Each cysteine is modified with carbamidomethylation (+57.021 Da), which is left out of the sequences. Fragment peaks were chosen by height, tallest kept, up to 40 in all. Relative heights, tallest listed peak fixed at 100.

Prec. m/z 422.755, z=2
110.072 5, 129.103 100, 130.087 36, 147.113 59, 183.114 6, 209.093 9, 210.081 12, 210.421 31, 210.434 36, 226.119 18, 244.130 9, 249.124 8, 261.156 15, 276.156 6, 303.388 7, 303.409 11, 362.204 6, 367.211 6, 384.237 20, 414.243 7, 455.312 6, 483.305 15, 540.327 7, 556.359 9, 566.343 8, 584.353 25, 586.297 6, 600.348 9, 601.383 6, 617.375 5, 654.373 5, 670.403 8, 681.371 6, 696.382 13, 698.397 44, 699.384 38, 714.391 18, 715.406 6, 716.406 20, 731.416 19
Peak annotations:
| m/z | ion |
|---|---|
| 129.103 | y1-H2O |
| 130.087 | y1-NH3 |
| 147.113 | y1 |
| 244.130 | y2-NH3 |
| 261.156 | y2 |
| 362.204 | y3 |
| 367.211 | b3-NH3 |
| 384.237 | b3 |
| 414.243 | p-NH3^2+ |
| 455.312 | a4 |
| 483.305 | b4 |
| 556.359 | a5 |
| 566.343 | b5-H2O |
| 584.353 | b5 |
| 600.348 | y5-NH3 |
| 617.375 | y5 |
| 670.403 | a6 |
| 681.371 | b6-NH3 |
| 698.397 | b6 |
| 714.391 | y6-NH3 |
| 731.416 | y6 |
Putative peptide: LNRVTNK (0.99)
PTMs: none
Formula: C35H65N13O11
Backbone bonds with an ion: 6 of 6
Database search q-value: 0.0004
Protein match: 2-oxoglutarate dehydrogenase, mitochondrial (Ogdh1, A8JNU6)
Species: Drosophila melanogaster
Precursor neutral mass: 843.495 Da
Stretches of unproven order: none

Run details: This one is from Drosophila melanogaster. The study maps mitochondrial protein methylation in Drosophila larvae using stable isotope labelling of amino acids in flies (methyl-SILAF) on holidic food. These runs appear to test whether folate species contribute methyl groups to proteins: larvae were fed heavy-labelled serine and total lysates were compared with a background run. Protein cleavage by trypsin. The spectra were recorded with HCD fragmentation.